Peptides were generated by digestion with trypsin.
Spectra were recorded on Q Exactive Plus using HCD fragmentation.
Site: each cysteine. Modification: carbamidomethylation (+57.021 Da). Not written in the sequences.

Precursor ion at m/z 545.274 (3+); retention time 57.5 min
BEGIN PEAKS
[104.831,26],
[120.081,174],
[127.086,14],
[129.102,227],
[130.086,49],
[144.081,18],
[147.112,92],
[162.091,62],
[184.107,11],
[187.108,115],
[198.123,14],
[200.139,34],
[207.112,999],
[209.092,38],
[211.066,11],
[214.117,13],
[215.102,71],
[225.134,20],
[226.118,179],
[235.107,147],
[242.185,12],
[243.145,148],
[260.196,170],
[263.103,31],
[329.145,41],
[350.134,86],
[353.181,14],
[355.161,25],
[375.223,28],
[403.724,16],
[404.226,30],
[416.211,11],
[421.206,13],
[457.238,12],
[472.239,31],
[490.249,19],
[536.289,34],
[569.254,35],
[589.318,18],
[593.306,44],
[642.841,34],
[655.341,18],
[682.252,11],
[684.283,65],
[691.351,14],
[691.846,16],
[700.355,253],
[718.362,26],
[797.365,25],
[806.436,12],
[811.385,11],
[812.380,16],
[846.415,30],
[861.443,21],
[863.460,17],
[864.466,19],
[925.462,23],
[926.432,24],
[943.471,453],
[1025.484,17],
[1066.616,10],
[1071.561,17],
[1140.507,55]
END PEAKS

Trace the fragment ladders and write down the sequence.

The precursor at m/z 545.274 with charge 3+ has a neutral mass of 1632.800 Da.

y fragments, read from the C-terminus, starting with one water and one proton (19.018):
y1 147.112: +128.094 = K
y2 260.196: +113.084 = L/I
y3 375.223: +115.027 = D
y4 490.249: +115.026 = D
y5 589.318: +99.069 = V
y6 718.362: +129.044 = E
y? 846.415: +128.053 = a gap that may be Q, or A + G (this step gives no order)
y? 943.471: +97.056 = P
y? 1071.561: +128.090 = K
The gap from the last y ion to the whole peptide (MH+) is 562.25, which corresponds to residues not identified by this step

Reading the b ions from the N-terminus, with a proton (1.007) as the start:
b2 235.107: +234.100 = a gap that may be A + Y, or F + S, or H + P (this step gives no order)
b3 350.134: +115.027 = D

Across the two ladders, b 350.134 to the complement of y 1071.561: 213.12 = a gap that may be G + R, or N + V (this step gives no order)

Combined: (234.100 Da)D(213.12 Da)KP(128.053 Da)EVDDLK. These steps give only the mass of each gap. Any L could be I.

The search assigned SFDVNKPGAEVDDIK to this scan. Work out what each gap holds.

- SF: calculated 234.100, observed 234.100
- VN: calculated 213.111, observed 213.12
- GA: calculated 128.059, observed 128.053
Its calculated mass is 1632.800 Da, and the precursor gives 1632.800.

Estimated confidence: 99%
Labelled peaks:
y1: 147.112
y2: 260.196
y3: 375.223
y4: 490.249
y5: 589.318
y6: 718.362
y8: 846.415
y9: 943.471
y9++: 472.239
y10: 1071.561
y10++: 536.289
y11++: 593.306
y12++: 642.841
y13++: 700.355
b2: 235.107
b3: 350.134
y1-H2O: 129.102
y1-NH3: 130.086
y2-H2O: 242.185
y9-H2O: 925.462
y13-NH3++: 691.846
a2: 207.112
DV-CO internal: 187.108
VN internal: 214.117
DV internal: 215.102
PGA internal: 226.118
NK internal: 243.145
FD internal: 263.103
DVN internal: 329.145
PGAE internal: 355.161
DVNK internal: 457.238
PGAEVD internal: 569.254
Imm-F: 120.081
Another precursor seems to contribute: TDKAPAALGPYSQAIK, charge 3, m/z 544.30; its peaks: b4 416.211, b7 655.341, y7 806.436, y8 863.460